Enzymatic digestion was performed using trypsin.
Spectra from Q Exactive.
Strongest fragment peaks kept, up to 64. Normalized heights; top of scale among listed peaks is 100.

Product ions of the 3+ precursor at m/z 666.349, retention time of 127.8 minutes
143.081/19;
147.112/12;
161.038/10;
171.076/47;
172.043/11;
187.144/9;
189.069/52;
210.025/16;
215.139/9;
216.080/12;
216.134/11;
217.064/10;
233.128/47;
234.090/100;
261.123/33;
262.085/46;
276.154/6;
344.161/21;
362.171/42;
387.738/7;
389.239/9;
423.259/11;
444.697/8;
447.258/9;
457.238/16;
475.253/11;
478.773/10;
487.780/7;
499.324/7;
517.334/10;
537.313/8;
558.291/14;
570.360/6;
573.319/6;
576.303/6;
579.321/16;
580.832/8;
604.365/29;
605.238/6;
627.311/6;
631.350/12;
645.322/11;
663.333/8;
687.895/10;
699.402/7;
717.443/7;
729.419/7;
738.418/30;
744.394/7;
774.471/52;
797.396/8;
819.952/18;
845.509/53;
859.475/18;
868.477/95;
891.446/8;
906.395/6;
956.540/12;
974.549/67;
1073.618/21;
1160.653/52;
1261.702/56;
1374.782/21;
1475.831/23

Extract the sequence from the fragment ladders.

Precursor: m/z 666.349; charge: 3+; neutral mass: 1996.025 Da.

The y-ion series, read from the C-terminus, with a start of 19.018 (water plus a proton):
y1 147.112: +128.094 = K
y2 276.154: +129.042 = E
y3 389.239: +113.085 = L/I
y4 517.334: +128.095 = K
y5 604.365: +87.031 = S
y6 717.443: +113.078 = L/I
y7 774.471: +57.028 = G
y8 845.509: +71.038 = A
y9 974.549: +129.040 = E
y10 1073.618: +99.069 = V
y11 1160.653: +87.035 = S
y12 1261.702: +101.049 = T
y13 1374.782: +113.080 = L/I
y14 1475.831: +101.049 = T
Interval from the last y ion to the full peptide (MH+): 521.20 = a gap that this step does not resolve

Combined: <gap 521.20>TLTSVEAGLSKLEK. These steps give only the mass of each gap. Read L as L or I.

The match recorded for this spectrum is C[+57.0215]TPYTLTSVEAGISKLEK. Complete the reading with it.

521.20 Da is C[+57.0215]TPY, whose residues add up to 521.194.
Peptide mass: 1996.019 Da (calculated).

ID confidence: 99%
Fragment ions: {"y1+": 147.112, "int(TL-CO)": 187.144, "int(TL)": 215.139, "int(SK)": 216.134, "int(PY-CO)": 233.128, "a2+": 234.090, "int(PY)": 261.123, "b2+": 262.085, "y2+": 276.154, "int(TPY-H2O)": 344.161, "int(TPY)": 362.171, "y7++": 387.738, "y3+": 389.239, "y8++": 423.259, "int(PYTL)": 475.253, "y9-H2O++": 478.773, "y9++": 487.780, "y4-H2O+": 499.324, "y4+": 517.334, "y10++": 537.313, "int(PYTLT)": 576.303, "y16+++": 579.321, "y11++": 580.832, "y5+": 604.365, "b5-H2O+": 605.238, "y12++": 631.350, "int(PYTLTS)": 663.333, "y13++": 687.895, "y6+": 717.443, "y14-H2O++": 729.419, "y14++": 738.418, "y7+": 774.471, "y15++": 819.952, "y8+": 845.509, "y16-H2O++": 859.475, "y16++": 868.477, "b8-H2O+": 906.395, "y9-H2O+": 956.540, "y9+": 974.549, "y10+": 1073.618, "y11+": 1160.653, "y12+": 1261.702, "y13+": 1374.782, "y14+": 1475.831}